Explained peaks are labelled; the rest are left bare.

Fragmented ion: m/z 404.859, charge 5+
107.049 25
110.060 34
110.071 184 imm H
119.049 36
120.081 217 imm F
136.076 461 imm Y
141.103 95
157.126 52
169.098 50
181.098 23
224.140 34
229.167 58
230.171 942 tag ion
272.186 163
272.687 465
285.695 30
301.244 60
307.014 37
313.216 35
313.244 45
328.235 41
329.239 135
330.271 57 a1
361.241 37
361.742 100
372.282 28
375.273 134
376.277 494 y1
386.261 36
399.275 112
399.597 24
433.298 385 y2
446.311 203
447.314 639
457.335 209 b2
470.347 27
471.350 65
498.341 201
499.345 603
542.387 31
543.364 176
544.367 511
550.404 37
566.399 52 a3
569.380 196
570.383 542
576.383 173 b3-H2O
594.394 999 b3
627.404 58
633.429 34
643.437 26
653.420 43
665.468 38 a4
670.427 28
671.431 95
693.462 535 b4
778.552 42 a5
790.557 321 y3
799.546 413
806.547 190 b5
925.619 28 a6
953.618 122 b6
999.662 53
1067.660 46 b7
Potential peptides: {"K(tmt)VHVIFNYK(tmt)GK(tmt)": "80%", "(tmt)-KVHVIFNYK(tmt)GK(tmt)": "15%"}
Source protein: Calreticulin (CALR, P27797); Location: 143-153

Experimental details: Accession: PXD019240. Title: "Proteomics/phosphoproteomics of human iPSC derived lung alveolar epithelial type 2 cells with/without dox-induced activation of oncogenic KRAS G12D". The origin of the sample is Homo sapiens. Conditions of this sample: strain: iPSC line with NKX2-1 GFP and SFTPC tdTomato reporters; material: iPSC-derived alveolar epithelial type 2 cells; genotype: doxycycline-inducible KRAS G12D in AAVS1; extract: whole proteome; tmt mix: doxycycline vs vehicle. The digestion used trypsin. Data were collected on Q Exactive HF-X. Processing: isotope clusters collapsed and converted to charge 1; other peaks left as measured.